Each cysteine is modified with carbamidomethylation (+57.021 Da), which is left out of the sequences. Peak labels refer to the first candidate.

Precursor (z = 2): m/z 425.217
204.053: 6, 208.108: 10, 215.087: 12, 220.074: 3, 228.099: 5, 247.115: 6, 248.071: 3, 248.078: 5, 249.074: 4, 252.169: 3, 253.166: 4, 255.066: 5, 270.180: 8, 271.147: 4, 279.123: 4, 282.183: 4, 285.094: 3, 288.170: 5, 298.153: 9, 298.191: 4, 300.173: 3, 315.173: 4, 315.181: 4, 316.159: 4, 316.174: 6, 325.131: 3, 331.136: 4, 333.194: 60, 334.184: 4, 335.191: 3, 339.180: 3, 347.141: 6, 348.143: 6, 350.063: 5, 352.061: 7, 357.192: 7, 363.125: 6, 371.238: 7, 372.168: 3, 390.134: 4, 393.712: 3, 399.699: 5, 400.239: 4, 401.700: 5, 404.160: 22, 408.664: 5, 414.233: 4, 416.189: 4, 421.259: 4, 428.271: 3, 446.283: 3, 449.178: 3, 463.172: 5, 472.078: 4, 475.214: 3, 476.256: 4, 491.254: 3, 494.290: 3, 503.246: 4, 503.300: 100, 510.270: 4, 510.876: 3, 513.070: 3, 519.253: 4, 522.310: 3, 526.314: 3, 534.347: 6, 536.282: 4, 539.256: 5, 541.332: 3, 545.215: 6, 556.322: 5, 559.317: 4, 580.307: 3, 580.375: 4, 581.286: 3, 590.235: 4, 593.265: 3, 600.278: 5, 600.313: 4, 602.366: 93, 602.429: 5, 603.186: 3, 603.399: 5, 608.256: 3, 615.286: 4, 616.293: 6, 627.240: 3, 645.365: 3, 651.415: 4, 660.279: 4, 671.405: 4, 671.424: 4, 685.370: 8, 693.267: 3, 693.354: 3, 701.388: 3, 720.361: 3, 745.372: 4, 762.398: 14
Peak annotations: 503.300: y4, 602.366: y5, 333.194: y2, 404.160: b4, 762.398: y6, 357.192: int(GIW), 347.141: b3, 745.372: y6-NH3, 315.181: y2-H2O, 300.173: int(IW), 428.271: y3-H2O, 248.071: b2, 446.283: y3, 220.074: a2
Proposed peptide: SCVGIWK (probable)
Elemental formula: C38H60N10O10S
Monoisotopic mass: 848.4215 Da
Explained intensity: 46%
Precursor neutral mass: 848.419 Da
Residues the ladder does not order: W6-K7

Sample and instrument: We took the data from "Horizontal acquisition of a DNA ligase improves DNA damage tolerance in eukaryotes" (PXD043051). The origin of the sample is Adineta vaga. Soluble protein extraction by Dounce lysis, dialysis, FASP tryptic digestion, nanoUHPLC (C18 25 cm) on timsTOF Pro (Bruker) nanoLC-MS/MS. Conditions of this sample: material: whole animal soluble protein extract. The digesting enzyme was trypsin. Instrument for these spectra: timsTOF Pro.